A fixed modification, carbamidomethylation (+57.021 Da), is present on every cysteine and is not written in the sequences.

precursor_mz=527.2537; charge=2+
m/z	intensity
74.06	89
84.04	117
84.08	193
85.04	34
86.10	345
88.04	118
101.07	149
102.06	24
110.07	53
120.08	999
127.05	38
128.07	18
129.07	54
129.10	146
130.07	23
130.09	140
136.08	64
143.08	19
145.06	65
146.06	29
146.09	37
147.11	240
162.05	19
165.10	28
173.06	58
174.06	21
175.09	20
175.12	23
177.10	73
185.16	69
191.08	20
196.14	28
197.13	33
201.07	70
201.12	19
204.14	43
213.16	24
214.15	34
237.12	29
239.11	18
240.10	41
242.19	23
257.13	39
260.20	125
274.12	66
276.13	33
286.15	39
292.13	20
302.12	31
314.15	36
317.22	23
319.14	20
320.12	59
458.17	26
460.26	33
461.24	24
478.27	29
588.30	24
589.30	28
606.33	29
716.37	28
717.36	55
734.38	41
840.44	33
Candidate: DGFQQW(diox)LK
P(correct): 0.90
Modified residues: dioxidation on W6; Precursor mass error: +0.1 ppm; Backbone bonds with an ion: 6 of 7; Source protein: Transgelin (LOC100229272, A0A674H2J6); Location: 137-144; Organism: Taeniopygia guttata
Annotation: 147.11 y1, 260.20 y2, 478.27 y3, 606.33 y4, 734.38 y5, 173.06 b2, 320.12 b3, 129.10 y1-H2O, 130.09 y1-NH3, 242.19 y2-H2O, 461.24 y3-NH3, 589.30 y4-NH3, 717.36 y5-NH3, 302.12 b3-H2O, 88.04 a1, 145.06 a2, 292.13 a3, 257.13 int. QQ, 276.13 int. FQ, 84.04 Q-NH3 immonium, 84.08 K-NH3 immonium, 86.10 L/I immonium, 101.07 Q immonium, 120.08 F immonium

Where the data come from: Source species: Taeniopygia guttata. Conditions of this sample: run type: fraction series; extract: RIPA buffer protein extract, SDS-PAGE in-gel tryptic digest. Peptides were produced with trypsin as the protease. Acquired on Q Exactive with HCD.